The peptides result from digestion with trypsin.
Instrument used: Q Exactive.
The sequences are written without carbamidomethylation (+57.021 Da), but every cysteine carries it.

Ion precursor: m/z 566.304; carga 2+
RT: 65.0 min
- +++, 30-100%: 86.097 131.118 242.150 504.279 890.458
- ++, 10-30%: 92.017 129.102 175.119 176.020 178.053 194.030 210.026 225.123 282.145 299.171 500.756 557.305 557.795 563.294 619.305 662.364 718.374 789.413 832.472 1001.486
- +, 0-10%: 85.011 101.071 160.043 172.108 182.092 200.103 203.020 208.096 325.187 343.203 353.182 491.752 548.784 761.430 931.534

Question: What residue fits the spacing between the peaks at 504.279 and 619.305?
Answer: Spacing 115.026 -> aspartate (D), residue mass 115.027.

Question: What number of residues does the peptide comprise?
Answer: The peptide has 10 residues.

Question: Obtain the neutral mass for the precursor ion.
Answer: A neutral mass of 1130.593 Da follows from (m/z − 1.00728) × 2.

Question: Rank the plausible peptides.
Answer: LQTAVDSLER
Probability correct: 99%

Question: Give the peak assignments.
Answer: 86.10 is immonium L/I, 101.07 is immonium Q, 175.12 is y1, 225.12 is b2-NH3, 242.15 is b2, 325.19 is b3-H2O, 500.76 is y9-H2O^2+, 504.28 is y4, 557.31 is precursor-H2O^2+, 557.80 is precursor-NH3^2+, 619.31 is y5, 718.37 is y6, 789.41 is y7, 890.46 is y8, 1001.49 is y9-NH3

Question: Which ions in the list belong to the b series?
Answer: b2.

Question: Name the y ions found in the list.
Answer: y1, y4, y5, y6, y7 and y8.

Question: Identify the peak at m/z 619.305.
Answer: m/z 619.305 is y5: the last 5 residues (DSLER), charge 1+.